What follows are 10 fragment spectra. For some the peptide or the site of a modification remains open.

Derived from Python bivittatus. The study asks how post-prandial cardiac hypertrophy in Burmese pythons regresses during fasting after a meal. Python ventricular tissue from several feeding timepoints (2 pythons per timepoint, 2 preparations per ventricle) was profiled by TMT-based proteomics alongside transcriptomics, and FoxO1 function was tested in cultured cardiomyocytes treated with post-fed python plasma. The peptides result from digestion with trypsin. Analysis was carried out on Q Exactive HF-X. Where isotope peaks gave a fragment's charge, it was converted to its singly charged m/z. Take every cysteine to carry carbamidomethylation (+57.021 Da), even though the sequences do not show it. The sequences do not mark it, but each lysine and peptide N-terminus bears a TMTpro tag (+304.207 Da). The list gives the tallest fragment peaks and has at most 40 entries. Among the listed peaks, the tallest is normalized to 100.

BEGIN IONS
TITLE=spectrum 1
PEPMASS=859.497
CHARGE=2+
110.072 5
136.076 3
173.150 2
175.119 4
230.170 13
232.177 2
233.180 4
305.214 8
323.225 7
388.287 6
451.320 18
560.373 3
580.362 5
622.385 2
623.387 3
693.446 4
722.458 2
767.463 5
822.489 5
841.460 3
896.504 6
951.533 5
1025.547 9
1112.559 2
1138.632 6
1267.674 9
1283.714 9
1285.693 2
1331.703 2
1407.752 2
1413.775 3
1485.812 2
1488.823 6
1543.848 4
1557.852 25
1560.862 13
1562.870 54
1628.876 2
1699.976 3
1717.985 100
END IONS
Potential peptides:
1. LYLSDELEK (doubtful, 25%)
2. LYLSDEELK (doubtful, 20%)
The peaks leave doubt about the order of one residue pair.
Peak assignments, taking the likeliest candidate:
1717.985,precursor
451.320,y1
1025.547,b6
1267.674,b8
305.214,tag ion
1138.632,b7
896.504,b5
580.362,y2
822.489,y4
693.446,y3
136.076,imm. Y

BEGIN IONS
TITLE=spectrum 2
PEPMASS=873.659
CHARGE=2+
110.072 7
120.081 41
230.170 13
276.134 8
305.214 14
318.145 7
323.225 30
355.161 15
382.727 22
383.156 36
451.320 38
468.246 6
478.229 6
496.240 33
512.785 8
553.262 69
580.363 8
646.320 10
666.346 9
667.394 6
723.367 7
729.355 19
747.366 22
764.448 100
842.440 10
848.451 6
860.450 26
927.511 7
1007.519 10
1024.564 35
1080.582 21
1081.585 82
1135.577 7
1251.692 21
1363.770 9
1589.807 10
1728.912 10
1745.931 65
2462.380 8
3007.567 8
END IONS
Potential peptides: not identified

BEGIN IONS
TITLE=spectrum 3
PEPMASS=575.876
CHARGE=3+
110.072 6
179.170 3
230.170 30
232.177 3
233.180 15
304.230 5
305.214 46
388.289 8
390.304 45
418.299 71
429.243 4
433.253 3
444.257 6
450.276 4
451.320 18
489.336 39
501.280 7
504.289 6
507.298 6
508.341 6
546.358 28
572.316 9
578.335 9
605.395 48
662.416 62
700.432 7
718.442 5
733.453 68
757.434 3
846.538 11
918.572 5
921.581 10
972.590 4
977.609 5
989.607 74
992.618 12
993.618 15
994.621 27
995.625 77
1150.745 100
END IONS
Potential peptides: no confident match

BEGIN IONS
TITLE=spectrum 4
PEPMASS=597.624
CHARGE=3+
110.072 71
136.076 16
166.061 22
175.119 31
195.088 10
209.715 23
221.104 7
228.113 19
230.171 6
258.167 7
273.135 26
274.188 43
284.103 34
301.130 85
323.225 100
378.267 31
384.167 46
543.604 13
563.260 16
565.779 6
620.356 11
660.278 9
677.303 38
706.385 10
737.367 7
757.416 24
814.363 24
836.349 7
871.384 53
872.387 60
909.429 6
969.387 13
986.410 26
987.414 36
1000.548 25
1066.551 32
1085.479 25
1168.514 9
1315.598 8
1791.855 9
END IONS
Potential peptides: unidentified

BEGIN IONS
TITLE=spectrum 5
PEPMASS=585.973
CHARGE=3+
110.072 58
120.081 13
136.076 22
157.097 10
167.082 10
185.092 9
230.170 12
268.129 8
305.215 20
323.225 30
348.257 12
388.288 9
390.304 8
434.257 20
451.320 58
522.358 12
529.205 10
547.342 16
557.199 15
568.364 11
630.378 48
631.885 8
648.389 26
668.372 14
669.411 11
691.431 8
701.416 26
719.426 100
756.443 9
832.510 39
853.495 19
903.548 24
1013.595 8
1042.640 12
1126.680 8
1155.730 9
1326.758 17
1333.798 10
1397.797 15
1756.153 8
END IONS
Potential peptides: no confident match

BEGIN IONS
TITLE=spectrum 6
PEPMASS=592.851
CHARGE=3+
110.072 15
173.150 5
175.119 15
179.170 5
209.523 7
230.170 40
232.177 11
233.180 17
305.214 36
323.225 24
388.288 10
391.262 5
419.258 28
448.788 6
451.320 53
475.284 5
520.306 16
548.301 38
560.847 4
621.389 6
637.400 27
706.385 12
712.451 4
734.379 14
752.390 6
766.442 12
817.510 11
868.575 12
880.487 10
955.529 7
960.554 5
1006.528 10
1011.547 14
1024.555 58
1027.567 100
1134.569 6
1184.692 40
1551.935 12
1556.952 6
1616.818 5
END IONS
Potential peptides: unidentified

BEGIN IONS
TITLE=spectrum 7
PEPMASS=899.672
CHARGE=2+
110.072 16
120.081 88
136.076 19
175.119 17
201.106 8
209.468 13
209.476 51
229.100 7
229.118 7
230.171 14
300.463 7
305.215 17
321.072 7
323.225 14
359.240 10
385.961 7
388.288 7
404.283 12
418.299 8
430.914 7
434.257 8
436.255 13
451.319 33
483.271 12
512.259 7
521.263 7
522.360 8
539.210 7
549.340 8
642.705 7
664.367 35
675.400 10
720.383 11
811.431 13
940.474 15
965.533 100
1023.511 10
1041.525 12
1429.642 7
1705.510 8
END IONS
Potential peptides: no confident match

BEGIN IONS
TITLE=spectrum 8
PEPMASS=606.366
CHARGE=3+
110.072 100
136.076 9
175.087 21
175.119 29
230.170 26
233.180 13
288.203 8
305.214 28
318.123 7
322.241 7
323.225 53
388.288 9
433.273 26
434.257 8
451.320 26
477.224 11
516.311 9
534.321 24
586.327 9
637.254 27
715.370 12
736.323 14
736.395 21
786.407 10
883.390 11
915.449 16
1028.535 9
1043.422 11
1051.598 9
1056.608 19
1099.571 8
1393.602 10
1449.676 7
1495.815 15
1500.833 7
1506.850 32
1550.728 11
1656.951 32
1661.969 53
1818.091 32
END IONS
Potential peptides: not identified

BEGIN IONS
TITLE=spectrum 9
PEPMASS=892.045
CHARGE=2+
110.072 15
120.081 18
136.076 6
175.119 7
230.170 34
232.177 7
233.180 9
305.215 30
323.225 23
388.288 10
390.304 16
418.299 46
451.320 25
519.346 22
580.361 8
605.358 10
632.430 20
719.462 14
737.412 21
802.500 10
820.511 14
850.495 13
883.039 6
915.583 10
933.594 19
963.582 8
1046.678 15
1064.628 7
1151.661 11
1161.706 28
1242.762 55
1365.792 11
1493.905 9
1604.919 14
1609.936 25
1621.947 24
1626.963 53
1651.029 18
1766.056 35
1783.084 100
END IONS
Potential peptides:
1. LTLTSSQSLPK (leaning, 70%)
2. LTLSTSQSLPK (doubtful, 10%)
The peaks leave doubt about the order of one residue pair.
Peak assignments, taking the likeliest candidate:
1783.084,precursor
418.299,b1
305.215,tag ion
451.320,y1
519.346,b2
632.430,b3
390.304,a1
820.511,b5
1151.661,y8
1365.792,y10
802.500,b5-H2O
963.582,y6
883.039,precursor-H2O^2

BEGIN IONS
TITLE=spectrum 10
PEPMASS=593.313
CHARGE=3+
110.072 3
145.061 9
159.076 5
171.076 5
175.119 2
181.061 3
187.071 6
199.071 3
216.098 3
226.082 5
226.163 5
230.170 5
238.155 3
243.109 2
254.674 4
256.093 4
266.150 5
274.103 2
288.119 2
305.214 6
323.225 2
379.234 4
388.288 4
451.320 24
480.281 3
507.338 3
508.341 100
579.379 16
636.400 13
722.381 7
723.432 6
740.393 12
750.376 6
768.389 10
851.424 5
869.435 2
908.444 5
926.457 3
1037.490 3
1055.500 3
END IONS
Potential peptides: no peptide assigned